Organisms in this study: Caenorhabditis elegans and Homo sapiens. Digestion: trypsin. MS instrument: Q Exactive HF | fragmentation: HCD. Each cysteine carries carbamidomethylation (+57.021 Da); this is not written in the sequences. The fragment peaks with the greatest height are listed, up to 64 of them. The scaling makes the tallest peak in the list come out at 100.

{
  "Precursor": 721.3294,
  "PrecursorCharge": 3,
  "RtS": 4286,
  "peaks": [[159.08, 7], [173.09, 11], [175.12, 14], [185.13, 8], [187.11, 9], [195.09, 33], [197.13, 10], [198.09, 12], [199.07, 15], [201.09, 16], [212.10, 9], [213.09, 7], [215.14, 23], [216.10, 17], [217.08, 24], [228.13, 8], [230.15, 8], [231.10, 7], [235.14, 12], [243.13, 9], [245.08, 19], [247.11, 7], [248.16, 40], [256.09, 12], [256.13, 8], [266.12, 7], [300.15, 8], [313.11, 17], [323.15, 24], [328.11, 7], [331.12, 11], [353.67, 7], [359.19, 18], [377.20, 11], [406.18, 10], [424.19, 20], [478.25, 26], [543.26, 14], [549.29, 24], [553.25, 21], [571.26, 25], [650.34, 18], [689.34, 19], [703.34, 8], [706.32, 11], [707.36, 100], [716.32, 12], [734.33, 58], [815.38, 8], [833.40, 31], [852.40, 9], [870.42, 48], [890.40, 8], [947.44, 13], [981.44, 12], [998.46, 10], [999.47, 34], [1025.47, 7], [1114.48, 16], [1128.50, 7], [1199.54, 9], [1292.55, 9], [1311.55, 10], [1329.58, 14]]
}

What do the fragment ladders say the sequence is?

Precursor record: m/z 721.3294 | charge 3+ | neutral mass 2160.966 Da.

y ladder from the C-terminus, baseline water + proton = 19.018:
y2 248.16: +229.14 = a gap consistent with K + T
y3 377.20: +129.04 = E
y4 478.25: +101.05 = T
y5 549.29: +71.04 = A
y6 650.34: +101.05 = T
y7 707.36: +57.02 = G
y8 870.42: +163.06 = Y
y9 999.47: +129.05 = E
y10 1114.48: +115.01 = D
y? 1329.58: +215.10 = a gap consistent with N + T, or Q + S
Delta mass, final y ion to intact peptide (MH+): 832.39 = a gap that this step does not resolve

b series read N-terminus first; origin at a proton (1.007):
b2 195.09: +194.08 = a gap consistent with G + H
b3 323.15: +128.06 = Q
b4 424.19: +101.04 = T
b5 571.26: +147.07 = F
b6 734.33: +163.07 = Y
b7 833.40: +99.07 = V
b8 890.40: +57.00 = G
b? 1292.55: +402.15 = a gap that this step does not resolve

Across the two ladders, b 890.40 to the complement of y 1114.48: 158.10 = a gap that this step does not resolve

Putting the steps together: [194.08 Da]QTFYVG[158.10 Da]DEYGTATE[229.14 Da]. This is not a full sequence.

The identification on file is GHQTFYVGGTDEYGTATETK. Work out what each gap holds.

GH accounts for the 194.08 gap (calc. 194.080).
GT accounts for the 158.10 gap (calc. 158.069).
TK accounts for the 229.14 gap (calc. 229.143).
Peptide mass: 2160.960 Da (calculated).

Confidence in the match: 0.99
Explained peaks: 248.16 [y(2)+], 377.20 [y(3)+], 478.25 [y(4)+], 549.29 [y(5)+], 650.34 [y(6)+], 707.36 [y(7)+], 870.42 [y(8)+], 999.47 [y(9)+], 1114.48 [y(10)+], 1329.58 [y(13)+], 195.09 [b(2)+], 323.15 [b(3)+], 424.19 [b(4)+], 571.26 [b(5)+], 734.33 [b(6)+], 833.40 [b(7)+], 890.40 [b(8)+], 947.44 [b(9)+], 1292.55 [b(12)+], 230.15 [y(2)-H2O+], 359.19 [y(3)-H2O+], 689.34 [y(7)-H2O+], 852.40 [y(8)-H2O+], 981.44 [y(9)-H2O+], 1311.55 [y(13)-H2O+], 706.32 [y(14)-NH3++], 406.18 [b(4)-H2O+], 553.25 [b(5)-H2O+], 716.32 [b(6)-H2O+], 815.38 [b(7)-H2O+], 159.08 [int(GT)], 173.09 [int(TA)], 198.09 [int(GGT-H2O)], 199.07 [int(TD-H2O)], 213.09 [int(TE-H2O)], 216.10 [int(GGT)], 217.08 [int(TD)], 231.10 [int(TE)], 245.08 [int(DE)], 266.12 [int(HQ)], 331.12 [int(GGTD)]